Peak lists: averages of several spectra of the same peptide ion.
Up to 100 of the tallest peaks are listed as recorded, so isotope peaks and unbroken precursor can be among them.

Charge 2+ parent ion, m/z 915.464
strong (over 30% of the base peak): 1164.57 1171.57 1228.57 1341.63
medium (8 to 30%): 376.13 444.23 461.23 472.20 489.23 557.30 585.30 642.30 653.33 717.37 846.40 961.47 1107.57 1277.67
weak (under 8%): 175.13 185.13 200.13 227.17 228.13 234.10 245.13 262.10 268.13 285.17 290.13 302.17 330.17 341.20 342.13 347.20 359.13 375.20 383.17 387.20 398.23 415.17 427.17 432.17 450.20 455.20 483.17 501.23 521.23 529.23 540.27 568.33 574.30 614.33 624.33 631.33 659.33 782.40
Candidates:
1. NFGGLLGPLDEPVAM[Oxidation]QR (99%)
Mods: oxidation on M15
Molecular formula: C80H128N22O25S
Calculated mass: 1828.9142 Da
Intensity explained: 66%
From protein: Xylosyltransferase 2 (Xylt2, Q9EPI0)
Residues: 660-676
Organism: Rattus norvegicus
Order not fixed by the main ion series: N1-F2, P8-L9, P12-V13, M15-Q16
Annotated peaks: y1 175.13; y3 450.20; y4 521.23; y6 717.37; y7 846.40; y8 961.47; y10 1171.57; y11 1228.57; y12 1341.63; b2 262.10; b4 376.13; b5 489.23; b7 659.33; y2-H2O 285.17; y3-H2O 432.17; b4-NH3 359.13; b5-NH3 472.20; b6-NH3 585.30; b7-NH3 642.30; a2 234.10; a5 461.23; a6 574.30; a7 631.33

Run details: Sample organism: Rattus norvegicus. Fragmentation used: CID. Fragment m/z values are accurate only to about 0.5.